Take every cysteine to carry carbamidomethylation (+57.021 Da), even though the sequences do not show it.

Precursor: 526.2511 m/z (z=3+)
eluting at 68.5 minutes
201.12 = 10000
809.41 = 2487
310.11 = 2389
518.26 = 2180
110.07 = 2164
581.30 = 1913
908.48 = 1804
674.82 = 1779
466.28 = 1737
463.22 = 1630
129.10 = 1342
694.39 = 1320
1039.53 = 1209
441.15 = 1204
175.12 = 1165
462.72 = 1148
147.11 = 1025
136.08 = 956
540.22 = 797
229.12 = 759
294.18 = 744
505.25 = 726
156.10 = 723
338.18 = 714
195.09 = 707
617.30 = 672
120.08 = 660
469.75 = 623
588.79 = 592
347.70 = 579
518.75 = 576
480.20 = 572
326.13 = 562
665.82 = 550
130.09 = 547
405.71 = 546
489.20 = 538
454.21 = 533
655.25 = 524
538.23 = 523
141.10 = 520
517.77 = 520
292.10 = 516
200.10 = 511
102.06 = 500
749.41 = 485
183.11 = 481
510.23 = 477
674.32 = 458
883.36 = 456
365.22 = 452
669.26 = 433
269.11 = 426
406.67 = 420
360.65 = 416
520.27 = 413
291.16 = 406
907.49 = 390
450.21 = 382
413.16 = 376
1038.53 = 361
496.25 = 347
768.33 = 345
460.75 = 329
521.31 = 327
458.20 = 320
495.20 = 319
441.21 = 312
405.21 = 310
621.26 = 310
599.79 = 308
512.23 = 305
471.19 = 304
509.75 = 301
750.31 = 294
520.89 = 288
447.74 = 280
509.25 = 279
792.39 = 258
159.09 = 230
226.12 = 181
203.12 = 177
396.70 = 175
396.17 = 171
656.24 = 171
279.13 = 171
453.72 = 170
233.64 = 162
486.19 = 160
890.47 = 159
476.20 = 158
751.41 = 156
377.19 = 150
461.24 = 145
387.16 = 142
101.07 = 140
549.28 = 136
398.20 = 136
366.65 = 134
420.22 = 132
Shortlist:
1. DIDGHMVN(+0.98)LDKYR (prob. 0.99)
Modified residues: deamidation on N8
Theoretical neutral mass: 1575.7351 Da
Precursor mass error: -2.3 ppm
Matched intensity: 58%
Organism: Homo sapiens
Interpreted peaks:
* 110.07 = Imm-H
* 136.08 = Imm-Y
* 175.12 = y1
* 195.09 = int GH
* 201.12 = a2
* 229.12 = b2
* 233.64 = y3²⁺
* 269.11 = int HM
* 291.16 = y4²⁺
* 310.11 = int DGH
* 326.13 = int GHM
* 338.18 = y2
* 347.70 = y5²⁺
* 396.70 = y6-NH3²⁺
* 405.21 = y6²⁺
* 441.15 = int DGHM
* 450.21 = y11³⁺
* 466.28 = y3
* 510.23 = a5
* 520.27 = y8²⁺
* 538.23 = b5
* 581.30 = y4
* 588.79 = y9²⁺
* 617.30 = y10²⁺
* 665.82 = y11-H2O²⁺
* 669.26 = b6
* 674.82 = y11²⁺
* 694.39 = y5
* 768.33 = b7
* 792.39 = y6-NH3
* 809.41 = y6
* 883.36 = b8
* 890.47 = y7-H2O
* 908.48 = y7
* 1039.53 = y8

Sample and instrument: The sample is from Homo sapiens. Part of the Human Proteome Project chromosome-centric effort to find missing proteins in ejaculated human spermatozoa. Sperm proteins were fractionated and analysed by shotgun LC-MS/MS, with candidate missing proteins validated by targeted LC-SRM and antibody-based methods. The sample: material: ejaculated spermatozoa. Proteolytic enzyme: trypsin. Fragmentation: HCD.